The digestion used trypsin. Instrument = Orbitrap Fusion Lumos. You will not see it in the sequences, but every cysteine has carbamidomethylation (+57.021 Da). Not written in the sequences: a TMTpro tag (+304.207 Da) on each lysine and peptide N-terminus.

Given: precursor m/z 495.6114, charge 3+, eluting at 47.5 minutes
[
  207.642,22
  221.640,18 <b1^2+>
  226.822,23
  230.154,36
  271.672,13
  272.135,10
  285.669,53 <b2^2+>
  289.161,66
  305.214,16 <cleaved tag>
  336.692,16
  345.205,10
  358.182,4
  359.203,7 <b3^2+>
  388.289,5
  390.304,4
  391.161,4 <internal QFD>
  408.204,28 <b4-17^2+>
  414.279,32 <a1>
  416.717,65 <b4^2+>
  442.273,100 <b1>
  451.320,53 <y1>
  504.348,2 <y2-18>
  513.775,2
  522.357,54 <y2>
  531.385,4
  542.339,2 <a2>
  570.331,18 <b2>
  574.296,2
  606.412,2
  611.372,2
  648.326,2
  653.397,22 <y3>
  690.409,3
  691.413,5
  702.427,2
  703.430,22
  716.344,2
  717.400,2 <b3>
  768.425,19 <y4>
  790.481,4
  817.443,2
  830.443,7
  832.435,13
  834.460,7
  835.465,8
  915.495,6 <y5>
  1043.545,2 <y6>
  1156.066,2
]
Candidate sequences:
- HQFDMAK - 0.99
Modified residues: only the fixed ones
Error: +1.4 ppm
Matched intensity: 63%
Cleavages seen: 6 of 6
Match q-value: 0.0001